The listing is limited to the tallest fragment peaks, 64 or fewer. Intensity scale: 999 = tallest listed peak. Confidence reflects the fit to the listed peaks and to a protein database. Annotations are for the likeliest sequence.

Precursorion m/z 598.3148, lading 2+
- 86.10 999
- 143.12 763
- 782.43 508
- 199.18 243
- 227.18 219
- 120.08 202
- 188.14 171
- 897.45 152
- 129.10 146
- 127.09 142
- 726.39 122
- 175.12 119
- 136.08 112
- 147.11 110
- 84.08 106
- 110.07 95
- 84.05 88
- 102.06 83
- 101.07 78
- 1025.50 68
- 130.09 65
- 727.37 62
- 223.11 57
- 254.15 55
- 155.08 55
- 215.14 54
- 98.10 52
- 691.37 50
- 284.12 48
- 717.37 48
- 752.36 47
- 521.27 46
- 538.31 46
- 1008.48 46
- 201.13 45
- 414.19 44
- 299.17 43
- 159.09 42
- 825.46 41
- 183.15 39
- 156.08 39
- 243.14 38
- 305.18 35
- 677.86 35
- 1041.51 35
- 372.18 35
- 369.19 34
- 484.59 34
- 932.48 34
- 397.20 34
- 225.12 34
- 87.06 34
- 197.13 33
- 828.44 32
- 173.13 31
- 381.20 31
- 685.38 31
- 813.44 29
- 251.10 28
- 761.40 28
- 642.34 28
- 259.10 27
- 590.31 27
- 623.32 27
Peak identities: 84.05 imm. Q-NH3, 86.10 imm. L/I, 101.07 imm. Q, 120.08 imm. F, 136.08 imm. Y, 143.12 a1, 173.13 SL-CO internal, 175.12 y1, 201.13 SL internal, 299.17 b2, 414.19 b3, 521.27 y4-NH3, 538.31 y4, 685.38 y5, 782.43 y6, 897.45 y7, 1008.48 y8-NH3, 1025.50 y8
Top candidate: [+57.0215]-LQDPFSLYR
How sure: 90%
Mods: carbamidomethylation on the N-terminus; Intensity explained: 54%; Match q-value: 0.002; Source protein: Succinate dehydrogenase [ubiquinone] iron-sulfur subunit, mitochondrial (SDHB, P21912); Protein positions: 234-242; Taxon: Homo sapiens

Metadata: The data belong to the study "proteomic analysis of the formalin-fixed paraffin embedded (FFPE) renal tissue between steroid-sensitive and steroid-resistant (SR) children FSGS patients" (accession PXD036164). Sample: Homo sapiens. The proteins had been digested by trypsin. Setup: Q Exactive HF, HCD.